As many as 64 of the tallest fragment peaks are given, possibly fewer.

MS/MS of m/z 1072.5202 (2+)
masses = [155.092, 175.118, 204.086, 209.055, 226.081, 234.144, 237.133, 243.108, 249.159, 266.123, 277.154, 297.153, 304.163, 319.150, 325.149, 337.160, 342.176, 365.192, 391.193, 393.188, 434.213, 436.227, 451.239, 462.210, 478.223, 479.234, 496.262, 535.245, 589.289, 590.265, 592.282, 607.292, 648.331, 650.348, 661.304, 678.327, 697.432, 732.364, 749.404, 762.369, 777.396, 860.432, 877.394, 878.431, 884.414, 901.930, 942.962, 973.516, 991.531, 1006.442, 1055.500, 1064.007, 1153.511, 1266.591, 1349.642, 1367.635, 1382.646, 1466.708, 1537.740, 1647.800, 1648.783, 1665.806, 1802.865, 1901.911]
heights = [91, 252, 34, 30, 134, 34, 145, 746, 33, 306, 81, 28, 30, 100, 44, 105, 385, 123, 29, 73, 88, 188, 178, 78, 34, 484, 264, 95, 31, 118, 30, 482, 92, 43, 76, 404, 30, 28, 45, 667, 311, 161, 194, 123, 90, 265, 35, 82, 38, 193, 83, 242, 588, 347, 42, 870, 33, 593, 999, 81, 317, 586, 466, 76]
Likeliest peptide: NQVHQAVTIFEDNLGSSER, probability 99%
PTMs: none; Elemental formula: C90H142N28O33; Mass error: -1.7 ppm; Matched intensity: 93%; Species: Phaeodactylum tricornutum; Order taken from the database: N1-Q2
Interpreted peaks: 175.118 -> y1 +R, 304.163 -> y2 +E, 391.193 -> y3 +S, 478.223 -> y4 +S, 535.245 -> y5 +G, 648.331 -> y6 +L, 762.369 -> y7 +N, 877.394 -> y8 +D, 1006.442 -> y9 +E, 1153.511 -> y10 +F, 1266.591 -> y11 +I, 1367.635 -> y12 +T, 1466.708 -> y13 +V, 1537.740 -> y14 +A, 1665.806 -> y15 +Q, 1802.865 -> y16 +H, 901.930 -> y16++, 1901.911 -> y17 +V, 243.108 -> b2 +NQ, 342.176 -> b3 +V, 479.234 -> b4 +H, 607.292 -> b5 +Q, 678.327 -> b6 +A, 777.396 -> b7 +V, 878.431 -> b8 +T, 991.531 -> b9 +I, 496.262 -> b9++, 1382.646 -> b12 +FED, 1349.642 -> y12-H2O, 1647.800 -> y15-H2O, 942.962 -> y17-NH3++, 226.081 -> b2-NH3, 325.149 -> b3-NH3, 462.210 -> b4-NH3, 589.289 -> b5-H2O, 590.265 -> b5-NH3, 661.304 -> b6-NH3, 860.432 -> b8-H2O, 973.516 -> b9-H2O, 1648.783 -> b15-H2O, 451.239 -> a4, 749.404 -> a7, 1064.007 -> precursor-NH3++, 237.133 -> int(VH), 266.123 -> int(HQ), 337.160 -> int(HQA), 365.192 -> int(QVH), 436.227 -> int(VHQA)

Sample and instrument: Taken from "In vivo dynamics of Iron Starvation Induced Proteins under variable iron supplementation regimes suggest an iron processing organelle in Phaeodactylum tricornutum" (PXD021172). The biological material was derived from Phaeodactylum tricornutum. The sample: material: cells. The protein sample was treated with trypsin for digestion. Instrument for these spectra: Q Exactive Plus.